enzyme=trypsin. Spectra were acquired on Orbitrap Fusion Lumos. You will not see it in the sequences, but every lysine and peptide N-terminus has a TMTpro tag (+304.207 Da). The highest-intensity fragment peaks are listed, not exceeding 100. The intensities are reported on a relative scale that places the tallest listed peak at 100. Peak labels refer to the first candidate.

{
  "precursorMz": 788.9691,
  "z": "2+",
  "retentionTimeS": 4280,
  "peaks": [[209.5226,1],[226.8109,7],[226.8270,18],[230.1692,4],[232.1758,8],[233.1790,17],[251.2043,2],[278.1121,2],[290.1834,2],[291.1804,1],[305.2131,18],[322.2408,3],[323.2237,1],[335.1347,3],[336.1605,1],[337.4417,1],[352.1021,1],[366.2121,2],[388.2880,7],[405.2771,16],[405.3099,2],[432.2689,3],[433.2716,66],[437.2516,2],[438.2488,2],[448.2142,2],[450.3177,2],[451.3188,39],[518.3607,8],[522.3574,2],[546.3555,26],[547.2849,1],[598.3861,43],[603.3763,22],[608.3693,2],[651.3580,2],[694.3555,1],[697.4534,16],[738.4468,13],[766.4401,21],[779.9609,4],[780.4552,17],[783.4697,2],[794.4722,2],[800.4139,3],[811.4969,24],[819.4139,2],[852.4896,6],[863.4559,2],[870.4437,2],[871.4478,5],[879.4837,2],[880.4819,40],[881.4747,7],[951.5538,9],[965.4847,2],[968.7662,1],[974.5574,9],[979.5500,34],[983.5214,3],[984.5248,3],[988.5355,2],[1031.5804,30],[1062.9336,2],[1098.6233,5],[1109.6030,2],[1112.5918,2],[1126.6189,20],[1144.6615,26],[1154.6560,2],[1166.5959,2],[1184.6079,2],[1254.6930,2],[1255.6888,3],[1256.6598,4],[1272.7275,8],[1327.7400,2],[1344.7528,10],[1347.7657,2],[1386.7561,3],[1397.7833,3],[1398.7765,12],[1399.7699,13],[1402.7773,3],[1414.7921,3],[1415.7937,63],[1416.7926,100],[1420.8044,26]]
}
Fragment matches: 278.1121 -> internal YN; 305.2131 -> cleaved tag; 335.1347 -> internal GYN; 405.2771 -> a1; 433.2716 -> b1; 448.2142 -> internal LGYN; 451.3188 -> y1; 518.3607 -> a2; 546.3555 -> b2; 598.3861 -> y2; 603.3763 -> b3; 697.4534 -> y3; 738.4468 -> a4; 766.4401 -> b4; 779.9609 -> prec-H2O++; 780.4552 -> prec-NH3++; 794.4722 -> y4-NH3; 811.4969 -> y4; 852.4896 -> a5; 863.4559 -> b5-NH3; 880.4819 -> b5; 951.5538 -> a6; 974.5574 -> y5; 979.5500 -> b6; 1031.5804 -> y6; 1098.6233 -> a7; 1126.6189 -> b7; 1144.6615 -> y7
Assignment: QLGYNVFK [0.99]
Modified residues: only the fixed ones | Calculated mass: 1575.9270 Da | Bonds covered: 7 of 7 | Neutral mass: 1575.924 Da | Residues the ladder does not order: none